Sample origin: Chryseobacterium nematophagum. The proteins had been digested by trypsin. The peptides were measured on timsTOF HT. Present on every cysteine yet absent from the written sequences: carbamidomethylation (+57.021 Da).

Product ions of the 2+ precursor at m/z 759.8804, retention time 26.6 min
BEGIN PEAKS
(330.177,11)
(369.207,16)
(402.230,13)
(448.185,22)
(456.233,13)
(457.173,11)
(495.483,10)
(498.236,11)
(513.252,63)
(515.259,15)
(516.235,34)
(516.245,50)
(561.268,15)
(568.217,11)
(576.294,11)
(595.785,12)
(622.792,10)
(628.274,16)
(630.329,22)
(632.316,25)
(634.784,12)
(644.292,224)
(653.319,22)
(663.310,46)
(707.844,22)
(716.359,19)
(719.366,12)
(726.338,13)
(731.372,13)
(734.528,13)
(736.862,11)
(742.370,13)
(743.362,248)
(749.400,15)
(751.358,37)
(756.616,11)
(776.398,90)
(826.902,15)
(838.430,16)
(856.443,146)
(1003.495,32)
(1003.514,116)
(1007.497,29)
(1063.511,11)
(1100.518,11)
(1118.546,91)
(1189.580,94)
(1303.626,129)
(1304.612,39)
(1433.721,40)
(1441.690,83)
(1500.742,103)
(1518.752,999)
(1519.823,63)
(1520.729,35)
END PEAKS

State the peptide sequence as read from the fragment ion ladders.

The precursor sits at m/z 759.8804 with charge 2+, so the neutral mass is 1517.746 Da.

y-ion ladder, read starting at the C-terminus, from H2O plus a proton (19.018):
y(n) 369.207: +350.189 = a gap, left open
y(n) 456.233: +87.026 = S
y(n) 513.252: +57.019 = G
y(n) 644.292: +131.040 = M
y(n) 743.362: +99.070 = V
y(n) 856.443: +113.081 = L/I
y(n) 1003.514: +147.071 = F
y(n) 1118.546: +115.032 = D
y(n) 1189.580: +71.034 = A
y(n) 1303.626: +114.046 = N
From the last y ion up to MH+: 215.13 = perhaps K + S (order unknown)

Reading the b ions from the N-terminus, with a proton (1.007) as the start:
b(n) 330.177: +329.170 = a gap, left open
b(n) 516.245: +186.068 = perhaps W, or A + D, or E + G (order unknown)
b(n) 663.310: +147.065 = F
b(n) 776.398: +113.088 = L/I
b(n) 1063.511: +287.113 = perhaps T + W (order unknown)

Partial sequence: <215.13>NADFLVMGS<350.189>. L = Leu or Ile.

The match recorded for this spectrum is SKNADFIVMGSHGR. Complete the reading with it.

The gap of 215.13 is SK, calculated 215.127.
The gap of 350.189 is HGR, calculated 350.181.
Peptide mass: 1517.741 Da (calculated).

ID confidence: confident
Assignments: b3 at 330.177; y3 at 369.207; int NADF at 448.185; y4 at 456.233; b5-H2O at 498.236; y5 at 513.252; b5 at 516.245; y6 at 644.292; b6 at 663.310; y13-NH3++ at 707.844; y13++ at 716.359; y7-NH3 at 726.338; y7 at 743.362; parent-NH3++ at 751.358; b7 at 776.398; y8-H2O at 838.430; y8 at 856.443; y9 at 1003.514; b10 at 1063.511; y10-H2O at 1100.518; y10 at 1118.546; y11 at 1189.580; y12 at 1303.626; parent at 1518.752